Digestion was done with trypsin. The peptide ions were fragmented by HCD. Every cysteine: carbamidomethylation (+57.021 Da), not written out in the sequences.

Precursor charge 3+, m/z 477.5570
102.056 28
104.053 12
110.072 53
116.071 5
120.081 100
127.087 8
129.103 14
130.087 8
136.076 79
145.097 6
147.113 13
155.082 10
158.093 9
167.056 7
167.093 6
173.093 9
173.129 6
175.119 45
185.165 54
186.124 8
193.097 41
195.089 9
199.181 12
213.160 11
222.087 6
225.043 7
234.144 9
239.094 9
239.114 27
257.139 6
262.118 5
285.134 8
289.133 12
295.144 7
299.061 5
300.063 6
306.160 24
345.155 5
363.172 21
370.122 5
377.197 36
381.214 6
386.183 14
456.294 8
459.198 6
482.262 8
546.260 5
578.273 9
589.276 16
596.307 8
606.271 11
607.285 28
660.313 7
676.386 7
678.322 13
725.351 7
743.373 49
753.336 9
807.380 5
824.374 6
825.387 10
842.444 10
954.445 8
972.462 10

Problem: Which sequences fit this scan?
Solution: {"GYTHFFAETAMR": 0.99}

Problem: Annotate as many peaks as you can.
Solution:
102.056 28 immonium E
104.053 12 immonium M
110.072 53 immonium H
116.071 5 unassigned
120.081 100 immonium F
127.087 8 unassigned
129.103 14 unassigned
130.087 8 unassigned
136.076 79 immonium Y
145.097 6 int. TA-CO
147.113 13 unassigned
155.082 10 int. TA-H2O
158.093 9 y1-NH3
167.056 7 unassigned
167.093 6 unassigned
173.093 9 int. TA
173.129 6 unassigned
175.119 45 y1
185.165 54 unassigned
186.124 8 unassigned
193.097 41 a2
195.089 9 unassigned
199.181 12 unassigned
213.160 11 unassigned
222.087 6 unassigned
225.043 7 unassigned
234.144 9 unassigned
239.094 9 unassigned
239.114 27 int. TH
257.139 6 int. HF-CO
262.118 5 unassigned
285.134 8 int. HF
289.133 12 y2-NH3
295.144 7 y5-H2O^2
299.061 5 unassigned
300.063 6 unassigned
306.160 24 y2
345.155 5 unassigned
363.172 21 unassigned
370.122 5 unassigned
377.197 36 y3
381.214 6 unassigned
386.183 14 int. THF
456.294 8 unassigned
459.198 6 b4
482.262 8 unassigned
546.260 5 y9-H2O^2
578.273 9 a5
589.276 16 y5-H2O
596.307 8 unassigned
606.271 11 b5
607.285 28 y5
660.313 7 y6-H2O
676.386 7 unassigned
678.322 13 y6
725.351 7 unassigned
743.373 49 unassigned
753.336 9 b6
807.380 5 y7-H2O
824.374 6 b7
825.387 10 y7
842.444 10 unassigned
954.445 8 y8-H2O
972.462 10 y8
Likely also present: LVFNTFSK [z=2] - y1 147.113; b2 213.160; y2 234.144; y3 381.214; y4 482.262; y5 596.307; y6 743.373; y7 842.444